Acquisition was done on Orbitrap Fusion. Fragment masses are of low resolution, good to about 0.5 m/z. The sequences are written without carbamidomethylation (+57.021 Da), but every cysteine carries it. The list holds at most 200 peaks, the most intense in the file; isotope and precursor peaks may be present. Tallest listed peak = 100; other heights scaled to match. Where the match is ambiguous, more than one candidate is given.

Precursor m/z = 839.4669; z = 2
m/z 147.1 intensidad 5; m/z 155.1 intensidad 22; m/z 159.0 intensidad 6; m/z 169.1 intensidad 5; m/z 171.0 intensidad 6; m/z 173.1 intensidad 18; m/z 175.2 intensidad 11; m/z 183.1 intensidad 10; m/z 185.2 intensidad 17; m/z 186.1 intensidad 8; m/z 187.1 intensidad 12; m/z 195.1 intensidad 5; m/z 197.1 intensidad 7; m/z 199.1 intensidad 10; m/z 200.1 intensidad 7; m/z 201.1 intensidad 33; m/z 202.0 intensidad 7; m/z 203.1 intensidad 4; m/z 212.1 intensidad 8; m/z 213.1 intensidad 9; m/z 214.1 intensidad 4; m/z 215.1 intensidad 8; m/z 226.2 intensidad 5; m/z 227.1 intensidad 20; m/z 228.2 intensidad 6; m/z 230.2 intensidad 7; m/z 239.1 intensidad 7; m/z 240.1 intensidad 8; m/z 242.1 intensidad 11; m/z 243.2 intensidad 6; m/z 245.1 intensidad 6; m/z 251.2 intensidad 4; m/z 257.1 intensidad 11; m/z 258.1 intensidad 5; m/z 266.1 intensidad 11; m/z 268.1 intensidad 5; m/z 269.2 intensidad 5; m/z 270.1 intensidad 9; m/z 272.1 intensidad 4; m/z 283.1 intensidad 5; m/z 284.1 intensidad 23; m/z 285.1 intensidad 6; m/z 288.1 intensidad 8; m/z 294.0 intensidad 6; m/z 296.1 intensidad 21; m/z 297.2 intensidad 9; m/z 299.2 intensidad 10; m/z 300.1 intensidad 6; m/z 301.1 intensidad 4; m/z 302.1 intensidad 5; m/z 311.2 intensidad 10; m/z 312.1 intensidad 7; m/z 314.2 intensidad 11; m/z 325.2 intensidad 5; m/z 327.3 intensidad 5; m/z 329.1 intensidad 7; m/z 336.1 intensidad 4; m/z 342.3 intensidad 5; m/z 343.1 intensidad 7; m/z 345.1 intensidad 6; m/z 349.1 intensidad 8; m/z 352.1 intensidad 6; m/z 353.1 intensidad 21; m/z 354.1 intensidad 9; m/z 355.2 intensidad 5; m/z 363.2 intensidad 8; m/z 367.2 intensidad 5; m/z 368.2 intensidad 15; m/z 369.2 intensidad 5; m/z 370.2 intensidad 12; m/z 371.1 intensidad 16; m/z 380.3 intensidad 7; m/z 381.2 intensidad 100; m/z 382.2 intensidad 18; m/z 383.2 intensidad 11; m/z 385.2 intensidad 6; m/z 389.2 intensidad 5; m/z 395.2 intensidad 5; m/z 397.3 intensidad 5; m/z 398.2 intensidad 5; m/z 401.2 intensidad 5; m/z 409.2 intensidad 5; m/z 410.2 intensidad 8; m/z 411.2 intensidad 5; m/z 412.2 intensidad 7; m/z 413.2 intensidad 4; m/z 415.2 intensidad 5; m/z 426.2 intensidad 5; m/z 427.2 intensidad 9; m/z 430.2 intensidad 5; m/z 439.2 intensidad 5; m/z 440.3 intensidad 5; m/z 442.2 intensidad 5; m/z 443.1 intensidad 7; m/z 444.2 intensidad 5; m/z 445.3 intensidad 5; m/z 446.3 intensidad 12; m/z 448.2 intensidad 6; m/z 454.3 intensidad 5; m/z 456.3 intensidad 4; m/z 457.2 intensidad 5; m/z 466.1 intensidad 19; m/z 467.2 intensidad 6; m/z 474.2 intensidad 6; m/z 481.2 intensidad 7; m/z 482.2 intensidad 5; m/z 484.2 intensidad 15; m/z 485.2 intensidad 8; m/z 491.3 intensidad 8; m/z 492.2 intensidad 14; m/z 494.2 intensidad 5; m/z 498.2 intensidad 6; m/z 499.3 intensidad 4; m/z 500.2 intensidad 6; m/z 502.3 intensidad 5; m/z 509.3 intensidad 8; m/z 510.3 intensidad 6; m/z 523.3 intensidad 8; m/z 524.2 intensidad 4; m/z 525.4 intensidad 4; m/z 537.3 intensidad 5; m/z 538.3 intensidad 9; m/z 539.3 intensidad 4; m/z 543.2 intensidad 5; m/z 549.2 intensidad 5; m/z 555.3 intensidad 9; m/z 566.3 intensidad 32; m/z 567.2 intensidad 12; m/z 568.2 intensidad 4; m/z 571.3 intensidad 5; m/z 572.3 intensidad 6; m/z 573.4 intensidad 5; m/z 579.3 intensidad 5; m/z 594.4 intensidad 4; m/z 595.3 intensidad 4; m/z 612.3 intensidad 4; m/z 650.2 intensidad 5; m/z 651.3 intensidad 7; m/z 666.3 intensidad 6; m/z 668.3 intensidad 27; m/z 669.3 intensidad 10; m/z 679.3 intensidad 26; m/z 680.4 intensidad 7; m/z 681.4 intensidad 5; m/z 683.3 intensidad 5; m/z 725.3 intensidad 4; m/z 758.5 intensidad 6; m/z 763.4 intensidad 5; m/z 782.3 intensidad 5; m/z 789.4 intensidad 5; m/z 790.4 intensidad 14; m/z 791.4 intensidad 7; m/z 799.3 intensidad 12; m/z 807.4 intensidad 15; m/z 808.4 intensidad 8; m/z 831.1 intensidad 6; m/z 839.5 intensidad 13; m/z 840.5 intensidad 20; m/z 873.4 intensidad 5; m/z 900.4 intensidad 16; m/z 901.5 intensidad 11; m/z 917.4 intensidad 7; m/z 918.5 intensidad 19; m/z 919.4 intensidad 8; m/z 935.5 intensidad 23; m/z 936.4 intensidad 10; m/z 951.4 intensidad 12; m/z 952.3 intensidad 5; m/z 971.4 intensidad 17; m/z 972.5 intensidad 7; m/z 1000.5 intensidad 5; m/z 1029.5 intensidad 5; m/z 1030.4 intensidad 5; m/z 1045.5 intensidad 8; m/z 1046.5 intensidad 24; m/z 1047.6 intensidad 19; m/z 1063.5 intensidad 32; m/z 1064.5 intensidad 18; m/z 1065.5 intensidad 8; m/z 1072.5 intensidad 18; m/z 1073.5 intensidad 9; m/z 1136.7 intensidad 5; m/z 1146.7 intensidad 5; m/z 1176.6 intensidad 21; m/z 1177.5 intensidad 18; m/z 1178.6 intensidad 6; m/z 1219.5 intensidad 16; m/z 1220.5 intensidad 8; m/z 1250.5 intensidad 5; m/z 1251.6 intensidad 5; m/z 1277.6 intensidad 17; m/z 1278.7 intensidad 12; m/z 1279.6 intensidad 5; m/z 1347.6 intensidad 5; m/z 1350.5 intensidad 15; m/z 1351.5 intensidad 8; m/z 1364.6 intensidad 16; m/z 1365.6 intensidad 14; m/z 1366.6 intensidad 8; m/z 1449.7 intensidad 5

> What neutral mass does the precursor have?
From (m/z − 1.00728) × 2 we get 1676.919 Da.

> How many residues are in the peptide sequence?
It contains 15 residues.

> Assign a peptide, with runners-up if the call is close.
ISLSTLQQQLGQPEK[Label:13C(6)15N(2)]
Assignment confidence: very high
Also possible: none found

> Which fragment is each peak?
y3: 381.2
b2: 201.1
y5: 566.3
y9: 1063.5
y6: 679.3
y9-NH3: 1046.5
y2: 284.1
y8: 935.5
y1: 155.1
y10: 1176.6
b3-H2O: 296.1
y9-NH3 M+1: 1047.6
y8-NH3: 918.5
y3 M+1: 382.2
y10 M+1: 1177.5
a2: 173.1
y9 M+1: 1064.5
y11: 1277.6
y12: 1364.6
y7: 807.4
b5-H2O: 484.2
y4-NH3: 492.2
y7-NH3: 790.4
y12 M+1: 1365.6
y5 M+1: 567.2
y11 M+1: 1278.7
y2-H2O: 266.1
b3: 314.2
y8 M+1: 936.4
b2-H2O: 183.1
y9-H2O: 1045.5
y8-NH3 M+1: 919.4
y7 M+1: 808.4
y3-H2O: 363.2
y7-NH3 M+1: 791.4
y6 M+1: 680.4
y8-H2O: 917.4
a5: 474.2
y7-H2O: 789.4
b4: 401.2
y5-NH3: 549.2
b5: 502.3

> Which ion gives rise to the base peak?
It is y3 at m/z 381.2: the last 3 residues (PEK), charge 1+.

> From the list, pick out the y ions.
y1, y2, y3, y5, y6, y7, y8, y9, y10, y11 and y12.